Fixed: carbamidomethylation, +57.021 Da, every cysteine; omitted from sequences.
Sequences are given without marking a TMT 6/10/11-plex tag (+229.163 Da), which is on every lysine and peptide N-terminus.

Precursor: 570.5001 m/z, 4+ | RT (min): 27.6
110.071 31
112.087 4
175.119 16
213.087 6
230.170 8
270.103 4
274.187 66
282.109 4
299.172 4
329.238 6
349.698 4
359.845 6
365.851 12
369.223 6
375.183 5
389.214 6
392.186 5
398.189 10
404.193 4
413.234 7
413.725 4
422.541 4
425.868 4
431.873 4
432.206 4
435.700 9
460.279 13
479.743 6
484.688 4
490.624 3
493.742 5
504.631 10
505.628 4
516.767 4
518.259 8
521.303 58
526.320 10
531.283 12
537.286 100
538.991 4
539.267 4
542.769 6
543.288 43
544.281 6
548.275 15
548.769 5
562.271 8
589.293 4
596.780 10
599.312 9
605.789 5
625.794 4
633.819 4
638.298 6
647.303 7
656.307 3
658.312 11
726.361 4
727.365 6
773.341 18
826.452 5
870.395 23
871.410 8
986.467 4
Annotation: y(1) +R at 175.12 | y(2) +V at 274.19 | y(3) +D at 389.21 | y(4) +E at 518.26 | y(5) +A at 589.29 | y(8)++ +PDS[Phospho] at 484.69 | b(1) +V at 329.24 | b(2) +M at 460.28 | b(3)++ +H at 299.17 | b(4)++ +T at 349.70 | b(5) +Q at 826.45 | b(5)++ at 413.73 | b(6) +C at 986.47 | b(6)++ at 493.74 | b(7)++ +H at 562.27 | b(7)+++ at 375.18 | b(8)++ +S at 605.79 | b(8)+++ at 404.19 | b(9)++ +T at 656.31 | y(6)-H3PO4 at 658.31 | y(7)-H3PO4 at 773.34 | y(8)-H3PO4 at 870.40 | y(8)-H3PO4++ at 435.70 | b(8)-H2O++ at 596.78 | b(9)-H2O++ at 647.30 | internal-PD at 213.09 | H immonium at 110.07 | R-NH3 immonium at 112.09 | cleaved tag at 230.17
Peptide call: VMHTQCHSTPDS[Phospho]AEDVR
Estimated confidence: 0.99
Close rivals: n/a
Chemical formula: C86[13C]4H145N27[15N]O35PS2; Calculated monoisotopic mass: 2277.9711 Da; Precursor mass error: +0.1 ppm; Intensity explained: 43%; Backbone bonds with an ion: 14 of 16; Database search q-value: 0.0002; Protein: Alpha-2-HS-glycoprotein (Ahsg, P29699); Species: Mus musculus; Observed mass: 2277.971 Da; Order not shown by the fragments: P10-S12

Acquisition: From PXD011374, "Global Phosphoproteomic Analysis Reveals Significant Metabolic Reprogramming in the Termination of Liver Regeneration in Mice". The analysed material came from Mus musculus. Experimental condition: material: liver; extract: phosphopeptides (IMAC enrichment). The protease used was trypsin. Measured on Q Exactive Plus (HCD).